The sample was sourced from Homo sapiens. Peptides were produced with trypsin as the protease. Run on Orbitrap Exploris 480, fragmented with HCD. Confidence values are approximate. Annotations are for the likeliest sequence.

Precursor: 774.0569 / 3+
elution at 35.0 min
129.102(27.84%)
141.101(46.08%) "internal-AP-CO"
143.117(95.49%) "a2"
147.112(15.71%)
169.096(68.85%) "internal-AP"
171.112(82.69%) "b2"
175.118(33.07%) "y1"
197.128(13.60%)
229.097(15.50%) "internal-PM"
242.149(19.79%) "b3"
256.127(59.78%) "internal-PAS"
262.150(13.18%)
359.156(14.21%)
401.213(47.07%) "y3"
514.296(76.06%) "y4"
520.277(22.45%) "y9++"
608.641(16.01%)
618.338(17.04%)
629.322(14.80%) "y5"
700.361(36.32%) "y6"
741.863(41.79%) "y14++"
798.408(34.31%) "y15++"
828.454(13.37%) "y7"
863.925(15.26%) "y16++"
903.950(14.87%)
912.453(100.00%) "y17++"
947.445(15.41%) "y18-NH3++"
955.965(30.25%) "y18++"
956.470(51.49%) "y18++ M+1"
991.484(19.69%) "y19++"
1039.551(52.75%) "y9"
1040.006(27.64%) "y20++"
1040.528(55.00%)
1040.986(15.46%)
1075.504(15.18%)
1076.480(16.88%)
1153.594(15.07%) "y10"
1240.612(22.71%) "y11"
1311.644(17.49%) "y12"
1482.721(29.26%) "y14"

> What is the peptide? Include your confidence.
GIAPASPMLGNASNPNKADIPER 99%